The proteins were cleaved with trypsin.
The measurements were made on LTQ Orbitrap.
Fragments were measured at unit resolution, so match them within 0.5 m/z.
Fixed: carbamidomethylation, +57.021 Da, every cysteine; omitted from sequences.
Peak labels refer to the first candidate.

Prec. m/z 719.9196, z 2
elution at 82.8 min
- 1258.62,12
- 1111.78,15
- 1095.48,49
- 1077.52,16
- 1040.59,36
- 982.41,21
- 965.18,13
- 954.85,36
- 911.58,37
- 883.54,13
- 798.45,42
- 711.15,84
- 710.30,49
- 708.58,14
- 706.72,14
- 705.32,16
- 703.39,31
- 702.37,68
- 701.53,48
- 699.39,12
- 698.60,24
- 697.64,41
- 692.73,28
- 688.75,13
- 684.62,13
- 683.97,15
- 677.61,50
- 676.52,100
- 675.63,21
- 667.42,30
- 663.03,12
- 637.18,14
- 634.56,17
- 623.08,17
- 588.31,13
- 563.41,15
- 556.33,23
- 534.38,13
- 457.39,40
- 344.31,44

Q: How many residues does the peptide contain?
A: It contains 12 residues.

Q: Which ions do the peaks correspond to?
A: 344.31: y2+, 457.39: y3+, 556.33: y4+, 684.62: y5+, 711.15: precursor-H2O++, 798.45: y6+, 883.54: b8+, 911.58: y7+, 982.41: b9+, 1040.59: y8+, 1077.52: b10-H2O+, 1095.48: b10+, 1111.78: y9+, 1258.62: b11+

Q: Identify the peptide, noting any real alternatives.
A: LTLAELNQVLYR(+6) (confidence 0.99)

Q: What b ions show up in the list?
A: b8, b9, b10 and b11.

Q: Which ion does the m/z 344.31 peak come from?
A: m/z 344.31 is labelled y2+, which refers to the last 2 residues (YR), charge 1+.

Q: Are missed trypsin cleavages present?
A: Zero missed sites.

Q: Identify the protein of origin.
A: Glycogen debranching enzyme (Agl, F8VPN4), residues 899 to 910.